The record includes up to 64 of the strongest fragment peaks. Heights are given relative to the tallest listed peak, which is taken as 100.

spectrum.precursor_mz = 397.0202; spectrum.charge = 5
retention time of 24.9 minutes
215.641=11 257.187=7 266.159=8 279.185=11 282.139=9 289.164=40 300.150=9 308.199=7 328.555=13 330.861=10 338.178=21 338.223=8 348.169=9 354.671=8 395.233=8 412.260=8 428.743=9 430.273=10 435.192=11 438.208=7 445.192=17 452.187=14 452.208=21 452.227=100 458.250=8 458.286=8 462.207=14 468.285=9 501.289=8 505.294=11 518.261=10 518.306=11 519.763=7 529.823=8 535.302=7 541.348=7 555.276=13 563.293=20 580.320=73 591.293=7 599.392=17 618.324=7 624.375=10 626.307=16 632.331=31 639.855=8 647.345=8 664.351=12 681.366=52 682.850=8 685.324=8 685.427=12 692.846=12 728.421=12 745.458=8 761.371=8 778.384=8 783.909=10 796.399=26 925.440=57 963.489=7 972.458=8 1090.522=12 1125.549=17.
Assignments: 338.178 y2 +RY | 452.227 y3 +N | 580.320 y4 +K | 681.366 y5 +T | 796.399 y6 +D | 925.440 y7 +E | 519.763 y8^2 +L | 1125.549 y9 +S | 783.909 y13^2 | 599.392 b6 | 728.421 b7 +E | 435.192 y3-NH3 | 563.293 y4-NH3 | 664.351 y5-NH3 | 778.384 y6-H2O | 618.324 y10-H2O^2 | 682.850 y11-H2O^2 | 468.285 b5-H2O | 445.192 internal SLED
Top hit: SKKAALEKSLEDTKNRY
Match confidence: 99%
PTMs: none
Chemical formula: C85H145N25O29
Calculated mass: 1980.0640 Da
Error: +0.3 ppm
Backbone bonds with an ion: 11 of 16
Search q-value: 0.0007
Taxon: Homo sapiens

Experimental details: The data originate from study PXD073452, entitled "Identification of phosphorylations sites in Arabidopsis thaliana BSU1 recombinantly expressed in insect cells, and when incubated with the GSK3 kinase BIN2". The origin of the sample is Arabidopsis thaliana. The digestion used chymotrypsin.